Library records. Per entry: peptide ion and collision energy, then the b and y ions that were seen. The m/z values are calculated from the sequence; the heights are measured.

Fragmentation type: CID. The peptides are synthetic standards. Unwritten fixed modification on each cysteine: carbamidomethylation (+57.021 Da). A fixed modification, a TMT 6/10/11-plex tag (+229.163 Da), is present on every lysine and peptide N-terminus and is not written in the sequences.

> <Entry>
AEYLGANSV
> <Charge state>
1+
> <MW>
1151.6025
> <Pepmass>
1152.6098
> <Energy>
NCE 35
Peak	m/z	intensité [%]	attribution
1	430.250	46	b2
2	560.304	2	y6
3	593.313	71	b3
4	706.397	87	b4
5	723.367	4	y7
6	763.419	68	b5
7	834.456	100	b6
8	852.410	2	y8
9	948.499	95	b7
10	1035.531	75	b8

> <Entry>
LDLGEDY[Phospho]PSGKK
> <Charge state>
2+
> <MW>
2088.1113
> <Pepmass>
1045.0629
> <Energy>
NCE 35
Peak	m/z	intensité [%]	attribution
1	343.254	2	b1
2	376.276	14	y1
3	458.281	37	b2
4	571.365	32	b3
5	609.338	3	y6 2+
6	628.387	9	b4
7	666.852	2	y7 2+
8	731.373	6	y8 2+
9	733.534	7	y2
10	757.429	15	b5
11	759.884	4	y9 2+
12	790.555	9	y3
13	816.426	22	y10 2+
14	857.429	5	b11 2+
15	872.456	100	b6
16	873.939	30	y11 2+
17	877.587	4	y4
18	974.640	31	y5
19	1115.486	18	b7
20	1212.539	2	b8
21	1217.670	54	y6
22	1299.571	1	b9
23	1332.697	10	y7
24	1356.592	2	b10
25	1461.739	1	y8
26	1518.760	7	y9
27	1631.845	17	y10
28	1713.850	7	b11
29	1746.872	3	y11

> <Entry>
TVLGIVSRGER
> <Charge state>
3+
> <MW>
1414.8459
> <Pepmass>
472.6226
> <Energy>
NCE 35
Peak	m/z	intensité [%]	attribution
1	175.119	17	y1
2	302.662	1	y5 2+
3	331.218	3	b1
4	352.196	2	y6 2+
5	361.183	11	y3
6	408.738	1	y7 2+
7	430.286	11	b2
8	437.249	5	y8 2+
9	493.791	4	y9 2+
10	528.342	11	b8 2+
11	543.370	16	b3
12	556.853	3	b9 2+
13	600.392	34	b4
14	604.316	3	y5
15	621.374	100	b10 2+
16	703.385	2	y6
17	713.476	23	b5
18	812.544	4	b6
19	873.490	1	y8

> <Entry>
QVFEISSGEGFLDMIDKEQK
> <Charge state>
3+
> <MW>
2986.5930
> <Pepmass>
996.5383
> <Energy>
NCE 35
Peak	m/z	intensité [%]	attribution
1	358.229	17	b1
2	376.276	30	y1
3	457.297	16	b2
4	495.821	78	y4 2+
5	504.334	26	y2
6	553.335	7	y5 2+
7	604.366	19	b3
8	609.877	8	y6 2+
9	633.377	18	y3
10	675.397	100	y7 2+
11	732.910	16	y8 2+
12	733.408	48	b4
13	789.452	19	y9 2+
14	846.492	44	b5
15	862.987	10	y10 2+
16	891.497	37	y11 2+
17	933.524	22	b6
18	956.018	10	y12 2+
19	984.529	14	y13 2+
20	1020.556	9	b7
21	1028.045	13	y14 2+
22	1071.561	47	y15 2+
23	1077.578	6	b8
24	1105.662	22	y5
25	1128.103	37	y16 2+
26	1178.119	18	b17 2+
27	1192.625	36	y17 2+
28	1206.620	26	b9
29	1218.746	11	y6
30	1242.640	22	b18 2+
31	1263.642	12	b10
32	1266.159	58	y18 2+
33	1306.670	24	b19 2+
34	1315.693	46	y19 2+
35	1349.786	12	y7
36	1410.710	7	b11
37	1464.813	16	y8
38	1523.794	9	b12
39	1577.897	12	y9
40	1638.821	33	b13
41	1724.966	3	y10
42	1769.862	2	b14
43	1781.987	3	y11
44	1882.946	4	b15
45	1911.030	1	y12
46	1997.973	26	b16

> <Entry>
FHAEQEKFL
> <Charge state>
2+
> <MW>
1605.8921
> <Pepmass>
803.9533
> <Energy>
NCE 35
Peak	m/z	intensité [%]	attribution
1	377.239	37	b1
2	486.243	15	b6 2+
3	514.298	38	b2
4	585.335	23	b3
5	615.838	17	y8 2+
6	636.428	40	y3
7	664.872	100	b7 2+
8	714.377	34	b4
9	738.406	100	b8 2+
10	765.471	17	y4
11	842.436	15	b5
12	893.529	35	y5
13	971.478	31	b6
14	1022.572	35	y6
15	1093.609	51	y7
16	1230.668	50	y8

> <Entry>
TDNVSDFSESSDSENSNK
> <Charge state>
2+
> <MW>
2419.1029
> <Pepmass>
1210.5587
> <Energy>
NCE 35
Peak	m/z	intensité [%]	attribution
1	376.276	3	y1
2	446.245	40	b2
3	490.319	5	y2
4	560.288	12	b3
5	577.351	6	y3
6	659.356	17	b4
7	691.394	17	y4
8	746.388	10	b5
9	820.436	3	y5
10	861.415	100	b6
11	907.468	98	y6
12	1008.484	18	b7
13	1022.495	9	y7
14	1095.516	11	b8
15	1109.527	10	y8
16	1196.559	17	y9
17	1224.558	13	b9
18	1311.590	5	b10
19	1325.602	7	y10
20	1398.622	3	b11
21	1412.634	15	y11
22	1513.649	61	b12
23	1559.702	62	y12
24	1674.729	8	y13
25	1729.724	5	b14
26	1761.761	12	y14
27	1843.767	3	b15
28	1860.830	4	y15
29	1930.799	1	b16
30	1974.873	28	y16

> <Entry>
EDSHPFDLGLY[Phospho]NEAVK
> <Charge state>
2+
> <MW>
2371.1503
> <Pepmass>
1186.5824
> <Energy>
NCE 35
Peak	m/z	intensité [%]	attribution
1	359.213	7	b1
2	376.276	38	y1
3	474.240	45	b2
4	475.344	16	y2
5	546.381	10	y3
6	561.272	12	b3
7	670.838	5	b10 2+
8	675.424	5	y4
9	698.331	46	b4
10	715.860	2	y10 2+
11	789.467	3	y5
12	795.383	2	b5
13	837.921	5	y12 2+
14	849.374	1	b12 2+
15	906.450	2	y13 2+
16	913.895	2	b13 2+
17	942.452	11	b6
18	949.414	3	b14 2+
19	949.966	9	y14 2+
20	998.948	5	b15 2+
21	1007.480	9	y15 2+
22	1032.496	12	y6
23	1057.479	100	b7
24	1145.581	23	y7
25	1170.563	20	b8
26	1202.602	21	y8
27	1227.584	6	b9
28	1315.686	81	y9
29	1340.668	7	b10
30	1430.713	10	y10
31	1577.781	10	y11
32	1583.698	3	b11
33	1674.834	50	y12
34	1697.741	2	b12
35	1811.893	3	y13
36	1826.784	4	b13
37	1897.821	8	b14
38	1898.925	32	y14
39	1996.889	15	b15

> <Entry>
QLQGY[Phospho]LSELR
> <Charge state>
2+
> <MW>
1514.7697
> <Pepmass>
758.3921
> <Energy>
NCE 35
Peak	m/z	intensité [%]	attribution
1	288.203	90	y2
2	358.229	79	b1
3	417.246	9	y3
4	430.699	1	y6 2+
5	471.313	50	b2
6	504.278	15	y4
7	579.781	2	y9 2+
8	599.371	70	b3
9	617.362	17	y5
10	656.393	20	b4
11	860.391	9	y6
12	899.423	45	b5
13	917.413	64	y7
14	1012.507	37	b6
15	1045.471	3	y8
16	1099.539	8	b7
17	1158.555	86	y9
18	1228.581	100	b8
19	1341.665	49	b9